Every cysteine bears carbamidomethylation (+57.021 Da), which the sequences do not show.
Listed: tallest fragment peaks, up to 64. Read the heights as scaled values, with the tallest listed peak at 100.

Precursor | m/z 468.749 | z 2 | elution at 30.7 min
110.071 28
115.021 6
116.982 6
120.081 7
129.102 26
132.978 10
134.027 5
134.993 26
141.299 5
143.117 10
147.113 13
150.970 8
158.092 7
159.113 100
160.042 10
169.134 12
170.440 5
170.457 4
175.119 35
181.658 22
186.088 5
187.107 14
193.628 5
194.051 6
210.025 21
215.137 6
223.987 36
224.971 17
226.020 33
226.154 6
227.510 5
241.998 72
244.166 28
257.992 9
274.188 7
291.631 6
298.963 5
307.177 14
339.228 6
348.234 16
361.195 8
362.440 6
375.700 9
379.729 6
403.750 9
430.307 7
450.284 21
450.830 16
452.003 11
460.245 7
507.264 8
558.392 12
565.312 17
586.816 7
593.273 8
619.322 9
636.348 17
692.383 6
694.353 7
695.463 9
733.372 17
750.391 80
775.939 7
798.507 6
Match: SVNADFKR (near certain)
Modified residues: none | Calculated mass: 935.4825 Da | Matched intensity: 32% | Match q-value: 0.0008 | Protein's organism: Mycobacterium tuberculosis | Measured neutral mass: 935.483 Da | Residues whose order the peaks leave open: S1-V2, F6-K7
Peak identities:
m/z 175.119: y1
m/z 450.284: y3
m/z 565.312: y4
m/z 636.348: y5
m/z 750.391: y6
m/z 375.700: y6(2+)
m/z 187.107: b2
m/z 158.092: y1-NH3
m/z 619.322: y5-NH3
m/z 159.113: a2
m/z 120.081: immonium F

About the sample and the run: Source species: Mycobacterium tuberculosis H37Rv. Digestion enzyme: trypsin. Source instrument: Orbitrap Eclipse.